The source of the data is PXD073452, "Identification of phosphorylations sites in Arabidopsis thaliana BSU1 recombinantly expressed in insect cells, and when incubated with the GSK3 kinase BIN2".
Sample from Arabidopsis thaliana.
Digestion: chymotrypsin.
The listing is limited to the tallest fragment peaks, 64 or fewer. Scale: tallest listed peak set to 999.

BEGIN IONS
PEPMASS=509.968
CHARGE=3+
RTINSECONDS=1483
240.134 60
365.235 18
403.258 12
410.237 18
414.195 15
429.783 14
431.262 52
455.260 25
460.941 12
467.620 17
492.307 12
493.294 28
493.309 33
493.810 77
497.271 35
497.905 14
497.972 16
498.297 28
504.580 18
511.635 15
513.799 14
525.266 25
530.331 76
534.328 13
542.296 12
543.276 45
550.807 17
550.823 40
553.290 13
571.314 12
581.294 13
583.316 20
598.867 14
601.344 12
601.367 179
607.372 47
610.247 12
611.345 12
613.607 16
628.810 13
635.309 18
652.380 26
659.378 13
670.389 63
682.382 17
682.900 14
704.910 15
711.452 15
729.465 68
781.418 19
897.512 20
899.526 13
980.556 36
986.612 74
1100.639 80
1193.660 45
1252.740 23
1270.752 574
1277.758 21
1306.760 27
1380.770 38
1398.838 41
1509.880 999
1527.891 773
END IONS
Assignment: EKGLDGAKKAVGGLGK
Estimated confidence: 99%
Mods: none
Calculated mass: 1526.8780 Da
Explained intensity: 56%
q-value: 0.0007
From protein: Dermcidin (DCD, P81605)
Location: 67-82
Precursor neutral mass: 1526.882 Da
Termini: one end was not made by the enzyme
Annotation: 431.262 [y5], 530.331 [y6 +V], 601.367 [y7 +A], 729.465 [y8 +K], 365.235 [y8(2+)], 493.309 [y11(2+) +GAK], 1100.639 [y12 +D], 550.823 [y12(2+)], 607.372 [y13(2+) +L], 1270.752 [y14 +G], 1398.838 [y15 +K], 543.276 [b5], 1252.740 [y14-H2O], 240.134 [b2-H2O], 410.237 [b4-H2O], 525.266 [b5-H2O], 781.418 [b8-H2O], 455.260 [b9-H2O(2+)], 980.556 [b10-H2O], 1193.660 [b13-H2O], 1306.760 [b14-H2O], 682.382 [b15-H2O(2+)], 1527.891 [prec]